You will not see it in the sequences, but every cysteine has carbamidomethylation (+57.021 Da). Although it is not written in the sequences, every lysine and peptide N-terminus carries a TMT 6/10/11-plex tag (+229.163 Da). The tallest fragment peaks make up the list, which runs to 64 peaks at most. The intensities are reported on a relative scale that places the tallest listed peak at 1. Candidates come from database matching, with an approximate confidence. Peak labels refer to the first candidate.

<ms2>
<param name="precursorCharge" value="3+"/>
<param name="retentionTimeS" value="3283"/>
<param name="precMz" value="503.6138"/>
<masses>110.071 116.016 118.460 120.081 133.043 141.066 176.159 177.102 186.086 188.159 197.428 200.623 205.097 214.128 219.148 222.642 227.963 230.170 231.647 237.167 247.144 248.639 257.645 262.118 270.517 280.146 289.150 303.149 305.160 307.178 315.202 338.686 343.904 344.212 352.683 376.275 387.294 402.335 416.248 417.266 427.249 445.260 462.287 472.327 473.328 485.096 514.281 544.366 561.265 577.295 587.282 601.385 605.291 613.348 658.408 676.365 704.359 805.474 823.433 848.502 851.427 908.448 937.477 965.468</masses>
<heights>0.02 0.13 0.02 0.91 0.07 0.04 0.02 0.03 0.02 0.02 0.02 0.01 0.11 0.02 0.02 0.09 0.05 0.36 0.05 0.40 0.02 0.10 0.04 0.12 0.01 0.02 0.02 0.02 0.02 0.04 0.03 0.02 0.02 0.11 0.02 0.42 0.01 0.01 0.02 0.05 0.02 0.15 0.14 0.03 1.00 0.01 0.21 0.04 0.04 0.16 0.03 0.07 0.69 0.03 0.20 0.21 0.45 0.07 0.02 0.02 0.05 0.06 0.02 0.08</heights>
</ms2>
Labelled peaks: 376.275 y1; 473.328 y2; 237.167 y2 2+; 544.366 y3; 601.385 y4; 658.408 y5; 805.474 y6; 344.212 b1; 445.260 b2; 605.291 b3; 704.359 b4; 851.427 b5; 908.448 b6; 965.468 b7; 427.249 b2-H2O; 587.282 b3-H2O; 417.266 a2; 577.295 a3; 676.365 a4; 823.433 a5; 937.477 a7; 177.102 int. FG-CO; 186.086 int. GGA; 205.097 int. FG; 219.148 int. VF-CO; 247.144 int. VF; 262.118 int. FGG; 120.081 imm F; 133.043 imm C(cam); 230.170 intact tag
Possible peptides:
1) NTCVFGGAPK (99%)
Formula: C61[13C]8H111N15[15N]2O18S; Precursor mass error: -1.8 ppm; Share of listed intensity explained: 81%; Bond coverage: 9 of 9; Precursor neutral mass: 1507.820 Da; Order taken from the database: none

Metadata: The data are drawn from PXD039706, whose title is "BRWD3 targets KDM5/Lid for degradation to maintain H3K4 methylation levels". The origin of the sample is Drosophila melanogaster. Digested with trypsin. Fragmentation: HCD; instrument: Orbitrap Fusion.